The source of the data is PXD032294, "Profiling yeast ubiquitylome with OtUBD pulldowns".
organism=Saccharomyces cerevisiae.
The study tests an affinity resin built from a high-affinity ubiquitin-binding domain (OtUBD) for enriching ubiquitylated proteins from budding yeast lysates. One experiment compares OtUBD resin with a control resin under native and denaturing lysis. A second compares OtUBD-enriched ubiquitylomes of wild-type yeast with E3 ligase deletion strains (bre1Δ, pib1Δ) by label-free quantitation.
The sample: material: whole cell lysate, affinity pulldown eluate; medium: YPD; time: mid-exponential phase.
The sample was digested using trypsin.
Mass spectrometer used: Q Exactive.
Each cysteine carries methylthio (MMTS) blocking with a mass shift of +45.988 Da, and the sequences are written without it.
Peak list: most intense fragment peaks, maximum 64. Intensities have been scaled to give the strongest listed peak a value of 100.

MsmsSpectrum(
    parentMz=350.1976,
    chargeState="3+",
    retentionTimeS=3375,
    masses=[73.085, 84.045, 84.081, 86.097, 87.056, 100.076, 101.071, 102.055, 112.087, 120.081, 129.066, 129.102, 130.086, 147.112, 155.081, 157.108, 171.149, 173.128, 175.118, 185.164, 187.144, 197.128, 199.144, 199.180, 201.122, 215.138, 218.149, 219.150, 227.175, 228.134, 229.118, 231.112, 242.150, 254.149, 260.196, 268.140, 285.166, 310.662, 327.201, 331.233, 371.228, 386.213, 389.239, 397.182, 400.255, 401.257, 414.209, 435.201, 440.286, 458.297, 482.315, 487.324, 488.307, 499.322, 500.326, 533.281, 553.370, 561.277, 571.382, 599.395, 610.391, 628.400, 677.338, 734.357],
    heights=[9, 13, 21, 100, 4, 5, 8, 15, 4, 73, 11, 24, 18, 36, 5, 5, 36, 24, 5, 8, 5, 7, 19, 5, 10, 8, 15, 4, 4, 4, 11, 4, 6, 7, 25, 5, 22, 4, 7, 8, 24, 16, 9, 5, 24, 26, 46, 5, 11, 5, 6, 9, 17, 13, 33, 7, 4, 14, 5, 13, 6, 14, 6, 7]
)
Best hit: RQEFVEIK (confidence 0.99)
PTMs: none; Theoretical neutral mass: 1047.5713 Da; Precursor error: -0.3 ppm; Order taken from the database: R1-Q2
What each peak is: 84.045 is imm E-18; 84.081 is imm K-17; 86.097 is imm L/I; 101.071 is imm Q; 102.055 is imm E; 112.087 is imm R-17; 120.081 is imm F; 129.102 is y1-18; 130.086 is y1-17; 147.112 is y1; 201.122 is internal VE-28; 229.118 is internal VE; 260.196 is y2; 268.140 is b2-17; 285.166 is b2; 371.228 is y3-18; 386.213 is a3; 389.239 is y3; 397.182 is b3-17; 414.209 is b3; 488.307 is y4; 533.281 is a4; 561.277 is b4